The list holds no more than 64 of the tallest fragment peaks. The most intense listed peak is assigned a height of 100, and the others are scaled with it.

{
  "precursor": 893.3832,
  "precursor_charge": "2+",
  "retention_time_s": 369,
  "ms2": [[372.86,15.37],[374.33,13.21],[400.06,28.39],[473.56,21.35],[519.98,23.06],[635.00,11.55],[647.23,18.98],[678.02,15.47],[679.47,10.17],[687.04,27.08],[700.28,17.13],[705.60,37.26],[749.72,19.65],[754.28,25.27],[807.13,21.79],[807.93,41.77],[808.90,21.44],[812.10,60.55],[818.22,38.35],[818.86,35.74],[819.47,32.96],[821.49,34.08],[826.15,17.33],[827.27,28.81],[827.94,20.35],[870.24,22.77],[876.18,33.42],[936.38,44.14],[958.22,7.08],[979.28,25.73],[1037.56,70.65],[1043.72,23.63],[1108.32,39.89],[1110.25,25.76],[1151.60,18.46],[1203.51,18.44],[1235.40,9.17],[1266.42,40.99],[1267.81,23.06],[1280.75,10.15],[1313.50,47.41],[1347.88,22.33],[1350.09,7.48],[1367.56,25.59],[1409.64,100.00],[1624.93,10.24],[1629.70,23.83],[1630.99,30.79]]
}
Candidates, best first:
#1 (+304.21)-NTGTEETNEEDEN | 99%
Precursor mass error: +0.5 ppm | Share of listed intensity explained: 28% | Precursor neutral mass: 1784.752 Da | Order not shown by the fragments: G3-T4, D11-N13
Peak assignments: y8 (979.28); y9 (1108.32); y11 (1266.42); y12 (1367.56); b6 (936.38); b7 (1037.56); b8 (1151.60); b10 (1409.64)

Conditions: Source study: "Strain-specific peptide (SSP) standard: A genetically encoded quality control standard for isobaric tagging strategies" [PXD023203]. Organism: Mus musculus. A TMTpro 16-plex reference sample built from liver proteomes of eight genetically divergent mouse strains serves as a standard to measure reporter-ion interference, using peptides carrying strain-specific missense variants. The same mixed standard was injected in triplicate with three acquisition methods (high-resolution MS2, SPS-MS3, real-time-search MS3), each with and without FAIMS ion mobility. Experimental condition: material: liver; mixed channels: liver from 8 mouse strains (129S1/SvImJ, A/J, C57BL/6J, CAST/EiJ, NOD/ShiLtJ, NZO/HlLtJ, PWK/PhJ, WSB/EiJ). Protein cleavage by trypsin. Spectra were acquired by CID fragmentation; the instrument was Orbitrap Eclipse. MS2 resolution: low (0.5 m/z tolerance).